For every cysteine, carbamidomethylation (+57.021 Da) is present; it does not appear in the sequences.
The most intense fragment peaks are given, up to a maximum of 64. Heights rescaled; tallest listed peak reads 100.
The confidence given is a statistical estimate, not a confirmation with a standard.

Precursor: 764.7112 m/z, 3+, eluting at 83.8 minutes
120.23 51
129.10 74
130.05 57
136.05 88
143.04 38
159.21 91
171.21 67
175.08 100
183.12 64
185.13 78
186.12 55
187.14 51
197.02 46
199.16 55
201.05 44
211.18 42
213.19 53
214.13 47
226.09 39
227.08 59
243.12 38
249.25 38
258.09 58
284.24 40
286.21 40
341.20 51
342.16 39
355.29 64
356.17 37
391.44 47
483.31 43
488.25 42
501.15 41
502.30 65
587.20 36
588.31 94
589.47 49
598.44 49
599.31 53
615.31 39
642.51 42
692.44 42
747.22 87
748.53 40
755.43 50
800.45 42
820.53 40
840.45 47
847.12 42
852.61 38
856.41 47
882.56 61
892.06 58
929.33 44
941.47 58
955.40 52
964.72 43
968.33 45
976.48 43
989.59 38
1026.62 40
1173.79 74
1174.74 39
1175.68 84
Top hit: NPEAVAAFTELGHEIACHGLR, 90%
Mods: only the fixed ones; Monoisotopic mass: 2291.1117 Da; Precursor mass error: +0.0 ppm; Explained intensity: 18%; Bonds covered: 8 of 20; Residues whose order the peaks leave open: N1-E3, V5-A6, T9-H13, E14-A16, C17-L20
Annotated peaks: 175.08 -> y(1); 642.51 -> y(5); 955.40 -> y(8); 747.22 -> y(13)++; 820.53 -> y(14)++; 856.41 -> y(15)++; 941.47 -> y(17)++; 976.48 -> y(18)++; 341.20 -> b(3); 800.45 -> b(8); 120.23 -> immonium F

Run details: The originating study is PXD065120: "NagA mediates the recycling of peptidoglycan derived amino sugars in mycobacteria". The analysed material came from Mycolicibacterium smegmatis. Sample details: material: whole cells; medium: Middlebrook 7H9; time: mid-exponential phase (OD600 0.8); genotype: nagA deletion mutant. Cleaved with trypsin. Source instrument: Orbitrap Fusion. Fragment m/z values are accurate only to about 0.5.